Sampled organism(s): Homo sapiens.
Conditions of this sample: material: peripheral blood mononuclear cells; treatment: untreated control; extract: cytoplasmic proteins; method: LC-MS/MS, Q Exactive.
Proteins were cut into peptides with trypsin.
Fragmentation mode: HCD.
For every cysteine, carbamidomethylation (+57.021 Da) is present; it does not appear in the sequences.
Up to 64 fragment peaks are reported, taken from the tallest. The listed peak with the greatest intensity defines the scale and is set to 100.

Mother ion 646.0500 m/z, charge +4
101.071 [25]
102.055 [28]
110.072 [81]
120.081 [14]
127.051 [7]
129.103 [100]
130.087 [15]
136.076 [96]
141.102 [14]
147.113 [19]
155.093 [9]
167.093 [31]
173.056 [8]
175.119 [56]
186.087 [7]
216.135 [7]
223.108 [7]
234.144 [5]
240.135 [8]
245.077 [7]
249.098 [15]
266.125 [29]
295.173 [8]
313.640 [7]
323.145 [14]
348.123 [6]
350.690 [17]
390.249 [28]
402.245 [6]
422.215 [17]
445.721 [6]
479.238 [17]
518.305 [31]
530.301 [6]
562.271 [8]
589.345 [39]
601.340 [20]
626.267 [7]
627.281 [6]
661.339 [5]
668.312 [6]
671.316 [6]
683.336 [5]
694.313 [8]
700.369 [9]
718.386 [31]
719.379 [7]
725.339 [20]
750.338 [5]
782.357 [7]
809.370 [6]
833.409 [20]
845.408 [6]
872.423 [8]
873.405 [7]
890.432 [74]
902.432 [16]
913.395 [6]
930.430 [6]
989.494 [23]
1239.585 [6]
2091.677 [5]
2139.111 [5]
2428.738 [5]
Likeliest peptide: HQGVMVGMGQKDCYVGDEAQSKR isolated at M+1 (90%)
Modified residues: only the fixed ones | Monoisotopic mass: 2579.1679 Da | Share of listed intensity explained: 62% | Protein: Beta-actin-like protein 2 (ACTBL2, Q562R1) | Position in protein: 41-63 | Organism: Homo sapiens | Order not shown by the fragments: H1-Q2, M5-Y14, S21-K22
Ion assignments: 175.119 is y1+, 390.249 is y3+, 518.305 is y4+, 589.345 is y5+, 295.173 is y5++, 718.386 is y6+, 240.135 is y6+++, 833.409 is y7+, 890.432 is y8+, 445.721 is y8++, 989.494 is y9+, 266.125 is b2+, 323.145 is b3+, 422.215 is b4+, 700.369 is y6-H2O+, 350.690 is y6-H2O++, 872.423 is y8-H2O+, 873.405 is y8-NH3+, 249.098 is b2-NH3+, 173.056 is GD internal, 186.087 is QG internal, 216.135 is SK internal, 245.077 is DE internal, 101.071 is imm(Q), 102.055 is imm(E), 110.072 is imm(H), 136.076 is imm(Y)